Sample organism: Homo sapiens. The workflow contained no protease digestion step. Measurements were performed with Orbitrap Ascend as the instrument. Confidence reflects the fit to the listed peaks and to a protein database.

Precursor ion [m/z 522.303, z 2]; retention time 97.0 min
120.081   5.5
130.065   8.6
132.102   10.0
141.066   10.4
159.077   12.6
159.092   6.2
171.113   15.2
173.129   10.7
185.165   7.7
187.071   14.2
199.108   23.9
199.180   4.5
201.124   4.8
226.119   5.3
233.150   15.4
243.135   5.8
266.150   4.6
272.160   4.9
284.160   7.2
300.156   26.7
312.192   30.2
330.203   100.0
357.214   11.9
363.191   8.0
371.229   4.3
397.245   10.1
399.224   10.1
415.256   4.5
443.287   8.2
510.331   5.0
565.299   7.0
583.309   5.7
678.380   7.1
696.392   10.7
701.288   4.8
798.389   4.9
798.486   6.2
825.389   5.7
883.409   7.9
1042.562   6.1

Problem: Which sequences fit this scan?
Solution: GEIVTTIPTI (0.99)

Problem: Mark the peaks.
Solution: 132.102 (y(1)), 159.077 (a(2)), 171.113 (int PT-CO), 173.129 (int VT-CO), 187.071 (b(2)), 199.108 (int PT), 201.124 (int VT), 233.150 (y(2)), 243.135 (int EI), 272.160 (a(3)), 300.156 (b(3)), 312.192 (y(3)-H2O), 330.203 (y(3)), 371.229 (a(4)), 399.224 (b(4)), 415.256 (int IVTT), 443.287 (y(4)), 583.309 (b(6)-H2O), 696.392 (b(7)-H2O)

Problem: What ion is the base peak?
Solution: m/z 330.203 = y(3); the last 3 residues (PTI), charge 1+.

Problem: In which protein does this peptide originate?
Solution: ADP-ribosylation factor 1 (ARF1, P84077), residues 40 to 49 (not unique: other genes encoding it, 3).

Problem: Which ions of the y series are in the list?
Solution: y1, y2, y3 and y4.

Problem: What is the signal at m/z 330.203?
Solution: The peak at m/z 330.203 comes from y(3), that is, the last 3 residues (PTI), charge 1+.